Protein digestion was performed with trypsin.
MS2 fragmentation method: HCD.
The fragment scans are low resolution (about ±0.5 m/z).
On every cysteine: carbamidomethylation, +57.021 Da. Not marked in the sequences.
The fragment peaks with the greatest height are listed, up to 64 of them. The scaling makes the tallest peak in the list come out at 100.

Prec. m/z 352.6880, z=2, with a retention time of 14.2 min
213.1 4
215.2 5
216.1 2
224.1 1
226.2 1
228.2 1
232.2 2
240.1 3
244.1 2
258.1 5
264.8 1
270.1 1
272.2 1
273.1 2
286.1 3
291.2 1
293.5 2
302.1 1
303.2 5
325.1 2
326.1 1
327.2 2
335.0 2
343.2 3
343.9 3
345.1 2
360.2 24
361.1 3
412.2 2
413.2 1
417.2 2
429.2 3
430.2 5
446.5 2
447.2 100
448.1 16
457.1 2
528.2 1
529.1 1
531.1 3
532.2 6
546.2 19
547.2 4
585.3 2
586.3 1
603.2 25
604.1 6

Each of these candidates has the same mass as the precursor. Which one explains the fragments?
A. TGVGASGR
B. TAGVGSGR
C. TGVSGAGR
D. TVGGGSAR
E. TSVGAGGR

C.

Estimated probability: 0.99
Fragment annotation: 240.1 -> b3-H2O | 258.1 -> b3 | 286.1 -> y3-NH3 | 303.2 -> y3 | 343.2 -> y4-NH3 | 360.2 -> y4 | 361.1 -> y4 13C | 429.2 -> y5-H2O | 430.2 -> y5-NH3 | 447.2 -> y5 | 448.1 -> y5 13C | 546.2 -> y6 | 547.2 -> y6 13C | 603.2 -> y7 | 604.1 -> y7 13C